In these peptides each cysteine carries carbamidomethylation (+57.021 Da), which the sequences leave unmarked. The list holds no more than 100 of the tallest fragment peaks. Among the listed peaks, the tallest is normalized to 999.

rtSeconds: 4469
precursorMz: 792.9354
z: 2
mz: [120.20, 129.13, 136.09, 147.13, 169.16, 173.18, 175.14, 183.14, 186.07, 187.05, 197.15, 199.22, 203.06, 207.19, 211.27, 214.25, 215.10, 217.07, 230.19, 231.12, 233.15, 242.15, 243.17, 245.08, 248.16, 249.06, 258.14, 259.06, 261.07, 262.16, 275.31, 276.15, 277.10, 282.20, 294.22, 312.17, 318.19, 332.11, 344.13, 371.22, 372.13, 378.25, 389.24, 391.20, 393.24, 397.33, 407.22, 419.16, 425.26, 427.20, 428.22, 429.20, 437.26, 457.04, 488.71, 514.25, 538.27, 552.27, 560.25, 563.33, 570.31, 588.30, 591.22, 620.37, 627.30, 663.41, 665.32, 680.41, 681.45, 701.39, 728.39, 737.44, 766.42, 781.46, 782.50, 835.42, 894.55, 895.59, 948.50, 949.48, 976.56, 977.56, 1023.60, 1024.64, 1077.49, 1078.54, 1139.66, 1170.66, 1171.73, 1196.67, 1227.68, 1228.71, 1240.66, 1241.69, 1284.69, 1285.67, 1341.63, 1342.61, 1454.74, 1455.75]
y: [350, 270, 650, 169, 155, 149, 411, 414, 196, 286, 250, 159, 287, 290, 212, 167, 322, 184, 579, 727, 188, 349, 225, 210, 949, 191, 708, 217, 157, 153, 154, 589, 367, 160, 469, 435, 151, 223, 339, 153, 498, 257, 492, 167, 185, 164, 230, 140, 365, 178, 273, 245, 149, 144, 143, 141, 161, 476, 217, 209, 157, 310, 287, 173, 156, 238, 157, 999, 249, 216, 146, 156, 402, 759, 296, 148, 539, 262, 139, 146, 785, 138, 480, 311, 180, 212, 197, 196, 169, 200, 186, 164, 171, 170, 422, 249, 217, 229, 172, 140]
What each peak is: 120.20 = imm(F), 129.13 = y1-H2O+, 136.09 = imm(Y), 147.13 = y1+, 248.16 = a2+, 258.14 = b2-H2O+, 276.15 = y2+ or b2+, 371.22 = b3-H2O+ or y3-H2O+, 372.13 = b3-NH3+ or y3-NH3+, 389.24 = y3+ or b3+, 428.22 = b4-H2O+, 552.27 = y4+, 570.31 = y9++, 591.22 = b5-H2O+, 665.32 = y5+, 766.42 = y6+, 976.56 = y8+, 977.56 = y8+ 13C, 1139.66 = y9+, 1196.67 = y10+ or b10+
Peptide: QFIGYPITLYLEK
Confidence: 60%
Other candidates: QFLGYPITLYLEK (prob. 35%)
The I/L forms fit the peaks equally well.

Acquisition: The sample originates from Homo sapiens. Conditions of this sample: run type: fraction series; strain: HCCLM3; material: cultured cells; health: hepatocellular carcinoma; medium: DMEM with 10% fetal bovine serum; extract: whole-cell lysate tryptic peptides, high-pH reversed-phase fractionated; fraction: 1. Peptides were produced with trypsin as the protease. Instrument: Q Exactive HF; fragmentation: HCD. Expect fragment mass errors of up to 0.5 m/z.